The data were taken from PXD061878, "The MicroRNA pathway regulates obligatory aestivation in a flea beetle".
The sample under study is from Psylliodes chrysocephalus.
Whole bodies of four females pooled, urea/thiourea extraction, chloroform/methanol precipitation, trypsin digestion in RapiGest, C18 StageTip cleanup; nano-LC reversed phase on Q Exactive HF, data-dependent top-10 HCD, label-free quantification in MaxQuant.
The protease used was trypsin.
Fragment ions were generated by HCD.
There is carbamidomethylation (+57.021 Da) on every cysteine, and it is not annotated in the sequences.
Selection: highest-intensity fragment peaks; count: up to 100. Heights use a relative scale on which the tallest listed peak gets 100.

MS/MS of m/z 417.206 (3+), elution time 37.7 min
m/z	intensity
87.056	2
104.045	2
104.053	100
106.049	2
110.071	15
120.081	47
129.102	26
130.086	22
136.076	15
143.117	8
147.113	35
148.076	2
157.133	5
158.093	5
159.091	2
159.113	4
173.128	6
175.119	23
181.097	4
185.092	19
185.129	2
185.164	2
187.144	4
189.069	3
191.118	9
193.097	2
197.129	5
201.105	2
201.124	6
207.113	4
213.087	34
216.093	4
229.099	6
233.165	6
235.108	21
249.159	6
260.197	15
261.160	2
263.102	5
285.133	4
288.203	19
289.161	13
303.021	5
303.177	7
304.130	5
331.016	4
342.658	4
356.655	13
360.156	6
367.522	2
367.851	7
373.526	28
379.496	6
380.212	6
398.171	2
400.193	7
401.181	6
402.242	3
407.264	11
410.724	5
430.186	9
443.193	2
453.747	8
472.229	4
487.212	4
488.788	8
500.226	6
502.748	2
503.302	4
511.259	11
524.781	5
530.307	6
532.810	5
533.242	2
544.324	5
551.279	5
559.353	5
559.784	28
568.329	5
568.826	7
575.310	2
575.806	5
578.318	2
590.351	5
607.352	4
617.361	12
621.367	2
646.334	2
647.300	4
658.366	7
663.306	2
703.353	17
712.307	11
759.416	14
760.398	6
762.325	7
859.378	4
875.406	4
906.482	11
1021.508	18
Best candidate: MPDFTNHFIK
Reliability: secure, 99%
Mods: none
Chemical formula: C58H84N14O15S
Calculated mass: 1248.5961 Da
Backbone bonds with an ion: 9 of 9
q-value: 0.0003
Taxon: Psylliodes chrysocephalus
Measured neutral mass: 1248.596 Da
Order not shown by the fragments: none
Assigned peaks: 104.053 (immonium M) | 120.081 (immonium F) | 147.113 (y1) | 213.087 (PD internal) | 559.784 (y9(2+)) | 373.526 (y9(3+)) | 129.102 (y1-H2O) | 130.086 (y1-NH3) | 235.108 (DF-CO internal) | 185.092 (PD-CO internal) | 1021.508 (y8) | 260.197 (y2) | 110.071 (immonium H) | 759.416 (y6) | 906.482 (y7) | 511.259 (y8(2+)) | 407.264 (y3) | 712.307 (PDFTNH internal) | 453.747 (y7(2+)) | 658.366 (y5) | 360.156 (PDF internal) | 500.226 (FTNH internal) | 233.165 (FI-CO internal) | 380.212 (y6(2+)) | 229.099 (b2) | 544.324 (y4) | 263.102 (DF internal) | 285.133 (HF internal) | 261.160 (FI internal) | 87.056 (immonium N) | 201.105 (a2) | 502.748 (y8-NH3(2+))